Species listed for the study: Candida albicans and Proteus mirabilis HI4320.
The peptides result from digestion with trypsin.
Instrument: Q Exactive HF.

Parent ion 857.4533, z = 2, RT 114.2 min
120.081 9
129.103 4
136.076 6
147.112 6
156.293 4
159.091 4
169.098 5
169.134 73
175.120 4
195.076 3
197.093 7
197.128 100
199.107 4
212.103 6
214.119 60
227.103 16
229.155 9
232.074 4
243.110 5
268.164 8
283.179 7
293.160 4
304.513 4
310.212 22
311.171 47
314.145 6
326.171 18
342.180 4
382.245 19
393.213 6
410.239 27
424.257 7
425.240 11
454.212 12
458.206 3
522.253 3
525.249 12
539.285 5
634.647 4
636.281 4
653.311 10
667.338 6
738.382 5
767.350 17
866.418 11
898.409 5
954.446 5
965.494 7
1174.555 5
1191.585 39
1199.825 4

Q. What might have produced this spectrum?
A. VNPVIPEVVNQAC(+57.02)FK
Certainty: 0.99

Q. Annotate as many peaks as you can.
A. 120.081 [immonium F] | 129.103 [y1-18] | 147.112 [y1] | 169.134 [int PV-28] | 197.093 [b2-17] | 197.128 [int PV] | 199.107 [int PE-28] | 212.103 [int NP] | 214.119 [b2] | 227.103 [int PE] | 232.074 [int AC(+57.02)] | 243.110 [int NQ] | 283.179 [a3] | 293.160 [b3-18] | 310.212 [int PVI] | 311.171 [b3] | 314.145 [int NQA] | 326.171 [int PEV] | 342.180 [int VNQ] | 382.245 [a4] | 393.213 [b4-17] | 410.239 [b4] | 424.257 [int NPVI] | 425.240 [int PEVV] | 454.212 [y3] | 525.249 [y4] | 539.285 [int PEVVN] | 636.281 [y5-17] | 653.311 [y5] | 667.338 [int PEVVNQ] | 767.350 [y6] | 866.418 [y7] | 965.494 [y8] | 1174.555 [y10-17] | 1191.585 [y10]

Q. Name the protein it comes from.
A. Aspartate ammonia-lyase (aspA, B4EXE5, Proteus mirabilis), residues 328 to 342.

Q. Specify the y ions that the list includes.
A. y1, y3, y4, y5, y6, y7, y8 and y10.